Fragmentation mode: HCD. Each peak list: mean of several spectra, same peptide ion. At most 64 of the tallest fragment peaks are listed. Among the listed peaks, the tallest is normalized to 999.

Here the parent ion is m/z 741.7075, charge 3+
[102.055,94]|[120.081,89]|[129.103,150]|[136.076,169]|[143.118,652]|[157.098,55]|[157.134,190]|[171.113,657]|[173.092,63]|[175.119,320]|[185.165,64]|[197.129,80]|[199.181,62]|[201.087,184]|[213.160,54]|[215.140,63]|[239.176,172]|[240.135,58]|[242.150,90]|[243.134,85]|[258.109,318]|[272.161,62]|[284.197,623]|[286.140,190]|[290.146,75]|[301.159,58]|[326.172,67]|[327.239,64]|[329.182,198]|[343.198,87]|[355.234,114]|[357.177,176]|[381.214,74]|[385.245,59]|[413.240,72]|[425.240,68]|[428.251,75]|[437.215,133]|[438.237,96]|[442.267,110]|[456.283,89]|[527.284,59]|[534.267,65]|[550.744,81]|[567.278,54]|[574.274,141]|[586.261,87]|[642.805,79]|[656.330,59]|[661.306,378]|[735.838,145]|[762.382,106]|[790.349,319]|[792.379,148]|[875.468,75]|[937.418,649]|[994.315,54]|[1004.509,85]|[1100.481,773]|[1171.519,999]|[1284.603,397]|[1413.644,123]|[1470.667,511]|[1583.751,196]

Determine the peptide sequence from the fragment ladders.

In neutral form, the 3+ precursor at m/z 741.7075 has a mass of 2222.101 Da.

With water plus a proton (19.018) as the starting point, the y ladder from the C-terminus reads:
y1 175.119: +156.101 = R
y2 290.146: +115.027 = D
y3 437.215: +147.069 = F
y4 574.274: +137.059 = H
y5 661.306: +87.032 = S
y6 790.349: +129.043 = E
y7 937.418: +147.069 = F
y8 1100.481: +163.063 = Y
y9 1171.519: +71.038 = A
y10 1284.603: +113.084 = L/I
y11 1413.644: +129.041 = E
y12 1470.667: +57.023 = G
y13 1583.751: +113.084 = L/I
Last y -> MH+ (whole peptide): 639.36 = a gap of unknown composition

Stepping through the b ions from the N-terminus, beginning from a proton (1.007):
b2 171.113: +170.106 = maybe A + V, or G + L/I; order not shown
b3 284.197: +113.084 = L/I
b4 355.234: +71.037 = A

Across the two ladders, b 355.234 to the complement of y 1583.751: 285.13 = maybe E + R, or V + W; order not shown

These singly charged ions give only part of the sequence: <gap 170.106>LA<gap 285.13>LGELAYFESHFDR. L stands for leucine or isoleucine, which have the same mass.

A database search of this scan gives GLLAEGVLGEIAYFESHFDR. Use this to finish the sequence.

- GL: calculated 170.106, observed 170.106
- EGV: calculated 285.132, observed 285.13
Whole peptide: calculated 2222.101 Da, measured 2222.101.

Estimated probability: 0.99
Peak labels: 175.119 y1, 290.146 y2, 437.215 y3, 574.274 y4, 661.306 y5, 790.349 y6, 937.418 y7, 1100.481 y8, 550.744 y8^2, 1171.519 y9, 586.261 y9^2, 1284.603 y10, 642.805 y10^2, 1413.644 y11, 1470.667 y12, 735.838 y12^2, 1583.751 y13, 792.379 y13^2, 171.113 b2, 284.197 b3, 355.234 b4, 143.118 a2, 327.239 a4, 129.103 internal GV-28, 157.098 internal GV, 173.092 internal AE-28, 185.165 internal VL-28, 201.087 internal AE, 213.160 internal VL, 215.140 internal EI-28, 243.134 internal EI, 258.109 internal AEG, 286.140 internal EGV, 357.177 internal AEGV, 413.240 internal LGEI, 102.055 immonium E, 120.081 immonium F, 136.076 immonium Y